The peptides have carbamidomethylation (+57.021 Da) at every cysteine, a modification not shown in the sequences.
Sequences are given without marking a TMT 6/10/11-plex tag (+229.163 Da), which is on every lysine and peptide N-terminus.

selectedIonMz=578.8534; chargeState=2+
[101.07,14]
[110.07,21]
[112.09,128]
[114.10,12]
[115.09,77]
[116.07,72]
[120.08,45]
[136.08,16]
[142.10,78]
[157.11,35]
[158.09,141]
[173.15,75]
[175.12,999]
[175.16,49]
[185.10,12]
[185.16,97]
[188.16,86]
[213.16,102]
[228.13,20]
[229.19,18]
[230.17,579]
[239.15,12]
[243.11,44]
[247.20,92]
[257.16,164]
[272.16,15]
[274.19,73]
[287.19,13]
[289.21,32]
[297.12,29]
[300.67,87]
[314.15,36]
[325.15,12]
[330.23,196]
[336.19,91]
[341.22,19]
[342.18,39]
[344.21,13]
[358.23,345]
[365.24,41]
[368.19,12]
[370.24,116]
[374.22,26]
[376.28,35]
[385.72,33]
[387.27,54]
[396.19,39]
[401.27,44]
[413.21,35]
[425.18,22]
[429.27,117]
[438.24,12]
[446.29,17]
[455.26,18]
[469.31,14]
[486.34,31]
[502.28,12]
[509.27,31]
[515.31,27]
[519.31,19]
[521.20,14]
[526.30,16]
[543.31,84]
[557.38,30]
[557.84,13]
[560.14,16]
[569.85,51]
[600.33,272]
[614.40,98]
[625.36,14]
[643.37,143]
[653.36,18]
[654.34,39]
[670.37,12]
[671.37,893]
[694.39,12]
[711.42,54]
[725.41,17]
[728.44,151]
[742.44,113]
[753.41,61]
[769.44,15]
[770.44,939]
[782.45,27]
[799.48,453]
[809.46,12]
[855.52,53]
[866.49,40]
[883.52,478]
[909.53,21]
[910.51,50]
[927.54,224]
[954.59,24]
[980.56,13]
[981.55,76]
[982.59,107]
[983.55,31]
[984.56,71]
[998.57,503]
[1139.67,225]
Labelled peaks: 175.12 is y1 +R | 274.19 is y2 +V | 387.27 is y3 +L | 486.34 is y4 +V | 557.38 is y5 +A | 614.40 is y6 +G | 728.44 is y7 +N | 799.48 is y8 +A | 358.23 is b1 +Q | 429.27 is b2 +A | 543.31 is b3 +N | 600.33 is b4 +G | 671.37 is b5 +A | 770.44 is b6 +V | 883.52 is b7 +L | 982.59 is b8 +V | 157.11 is y1-H2O | 158.09 is y1-NH3 | 257.16 is y2-NH3 | 370.24 is y3-NH3 | 469.31 is y4-NH3 | 711.42 is y7-NH3 | 782.45 is y8-NH3 | 653.36 is b5-H2O | 654.34 is b5-NH3 | 753.41 is b6-NH3 | 866.49 is b7-NH3 | 330.23 is a1 | 401.27 is a2 | 515.31 is a3 | 643.37 is a5 | 742.44 is a6 | 855.52 is a7 | 954.59 is a8 | 569.85 is parent-H2O^2 | 185.16 is int. VL-CO | 213.16 is int. VL | 228.13 is int. GAV | 243.11 is int. ANG | 314.15 is int. ANGA | 341.22 is int. GAVL | 342.18 is int. NGAV | 101.07 is imm. Q | 112.09 is imm. R-NH3 | 230.17 is cleaved tag
Sequences that fit:
* QANGAVLVR: 0.99
Modifications: only the fixed ones
Elemental formula: C47[13C]4H90N15[15N]O14
Precursor mass error: -0.4 ppm
Bond coverage: 8 of 8
Organism: Staphylococcus aureus
Precursor neutral mass: 1155.692 Da

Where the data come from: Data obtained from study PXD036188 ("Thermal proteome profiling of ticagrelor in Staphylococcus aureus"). The material is from Staphylococcus aureus. Sample conditions: tmt mix: ticagrelor doses and temperatures (2D thermal proteome profiling). Enzyme: trypsin. MS instrument: Q Exactive.